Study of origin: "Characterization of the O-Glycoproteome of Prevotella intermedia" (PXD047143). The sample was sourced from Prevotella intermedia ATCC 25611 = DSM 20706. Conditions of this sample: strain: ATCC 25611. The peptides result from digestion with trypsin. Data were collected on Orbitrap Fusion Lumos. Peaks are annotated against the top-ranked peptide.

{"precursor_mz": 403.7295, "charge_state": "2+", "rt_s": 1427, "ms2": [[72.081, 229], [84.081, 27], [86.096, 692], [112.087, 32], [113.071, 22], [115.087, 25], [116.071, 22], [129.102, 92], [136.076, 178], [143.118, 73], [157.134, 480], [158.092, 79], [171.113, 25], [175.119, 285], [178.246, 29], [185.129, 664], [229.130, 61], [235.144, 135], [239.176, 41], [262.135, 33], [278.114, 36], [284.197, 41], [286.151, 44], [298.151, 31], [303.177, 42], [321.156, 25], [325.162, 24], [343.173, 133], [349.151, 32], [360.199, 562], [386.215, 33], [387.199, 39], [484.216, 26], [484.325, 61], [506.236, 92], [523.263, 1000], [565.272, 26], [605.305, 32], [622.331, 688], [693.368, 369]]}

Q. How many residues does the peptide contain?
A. Residue count: 8.

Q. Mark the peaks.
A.
175.119,y1
303.177,y3
360.199,y4
523.263,y5
262.135,y5^2+
622.331,y6
693.368,y7
185.129,b2
284.197,b3
158.092,y1-NH3
229.130,y2-NH3
286.151,y3-NH3
343.173,y4-NH3
506.236,y5-NH3
605.305,y6-NH3
157.134,a2
143.118,internal AV-CO
171.113,internal AV
278.114,internal YGG
349.151,internal YGGA
72.081,immonium V
86.096,immonium L/I
112.087,immonium R-NH3
136.076,immonium Y

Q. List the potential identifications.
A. LAVYGGAR [0.99]

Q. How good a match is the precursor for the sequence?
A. Using the theoretical m/z of 403.7296, one obtains an error of -0.2 ppm.

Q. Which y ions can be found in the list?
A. y1, y3, y4, y5, y6 and y7.

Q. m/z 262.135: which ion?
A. m/z 262.135 represents y5^2+, namely the last 5 residues (YGGAR), charge 2+.